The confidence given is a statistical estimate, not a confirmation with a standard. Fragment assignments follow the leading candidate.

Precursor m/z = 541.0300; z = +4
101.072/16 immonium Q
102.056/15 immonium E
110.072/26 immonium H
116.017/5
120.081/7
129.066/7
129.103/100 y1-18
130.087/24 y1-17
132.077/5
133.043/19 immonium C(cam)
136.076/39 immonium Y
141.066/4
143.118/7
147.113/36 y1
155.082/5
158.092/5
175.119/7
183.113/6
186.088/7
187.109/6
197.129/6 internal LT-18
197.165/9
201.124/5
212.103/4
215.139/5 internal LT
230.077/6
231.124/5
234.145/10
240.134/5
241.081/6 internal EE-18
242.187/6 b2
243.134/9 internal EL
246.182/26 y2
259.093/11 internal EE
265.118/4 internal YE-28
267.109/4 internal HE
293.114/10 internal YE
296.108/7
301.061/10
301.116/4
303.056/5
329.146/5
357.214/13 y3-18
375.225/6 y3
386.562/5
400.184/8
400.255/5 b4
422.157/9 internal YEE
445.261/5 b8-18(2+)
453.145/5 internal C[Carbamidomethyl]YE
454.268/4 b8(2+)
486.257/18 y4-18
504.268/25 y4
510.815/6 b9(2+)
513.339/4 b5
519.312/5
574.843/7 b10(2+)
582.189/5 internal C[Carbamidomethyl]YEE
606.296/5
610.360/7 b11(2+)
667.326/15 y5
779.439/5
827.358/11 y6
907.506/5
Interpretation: KLTGIKHELQAN[Deamidated]C[Carbamidomethyl]YEEVK
Confidence: 0.95
Mods: deamidation on N12 and carbamidomethylation on C13
Mass error: +1.1 ppm
Cleavages seen: 13 of 17
Source protein: Cofilin-1 (CFL1, P23528)
Protein positions: 127-144
Precursor neutral mass: 2160.091 Da
Order not fixed by the main ion series: K1-L2, T3-G4, K6-E8

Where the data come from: The sample material stems from Homo sapiens. Primary blood mononuclear cells from several donors were inflammatory stimulated, and the secreted proteins in the supernatant were analysed. The sample: material: PBMC supernatant (secretome). The digesting enzyme was trypsin. Spectra were acquired by HCD fragmentation.